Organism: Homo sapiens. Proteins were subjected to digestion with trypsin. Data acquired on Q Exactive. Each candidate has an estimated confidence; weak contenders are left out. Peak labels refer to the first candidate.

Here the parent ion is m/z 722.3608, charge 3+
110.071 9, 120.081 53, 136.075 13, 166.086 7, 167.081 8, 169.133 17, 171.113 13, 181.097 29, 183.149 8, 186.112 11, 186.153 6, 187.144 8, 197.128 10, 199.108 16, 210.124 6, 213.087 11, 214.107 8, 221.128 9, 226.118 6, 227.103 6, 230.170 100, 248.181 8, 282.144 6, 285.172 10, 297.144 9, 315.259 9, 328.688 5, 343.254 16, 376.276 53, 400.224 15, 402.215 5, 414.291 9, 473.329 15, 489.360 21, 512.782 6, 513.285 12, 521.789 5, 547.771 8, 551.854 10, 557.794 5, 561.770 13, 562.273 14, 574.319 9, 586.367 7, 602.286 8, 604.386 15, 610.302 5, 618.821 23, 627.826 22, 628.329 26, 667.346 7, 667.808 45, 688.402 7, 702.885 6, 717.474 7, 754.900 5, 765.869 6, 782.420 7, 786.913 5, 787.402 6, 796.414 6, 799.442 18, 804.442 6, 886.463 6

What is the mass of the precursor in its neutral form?
2164.061 Da, where the mass equals 3 times (m/z − 1.00728).

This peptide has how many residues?
Length: 17 residues.

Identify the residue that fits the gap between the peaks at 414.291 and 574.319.
The gap amounts to 160.028; the matching residue is cysteine (C) with carbamidomethylation at residue mass 160.031.

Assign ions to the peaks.
166.086 y1, 343.254 b1, 414.291 b2, 574.319 b3, 561.770 b7^2, 610.302 b8^2, 667.808 b9^2, 765.869 b11^2, 799.442 b5-H3PO4, 400.224 b5-H3PO4^2, 512.782 b7-H3PO4^2, 618.821 b9-H3PO4^2, 667.346 b10-H3PO4^2, 315.259 a1, 120.081 immonium F, 230.170 cleaved tag, 562.273 b7^2 13C

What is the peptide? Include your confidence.
[TMT6plex]-IAC[Carbamidomethyl]RS[Phospho]PQPDPVGTPTIF
Probability correct: 99%
Alternative assignments: nothing close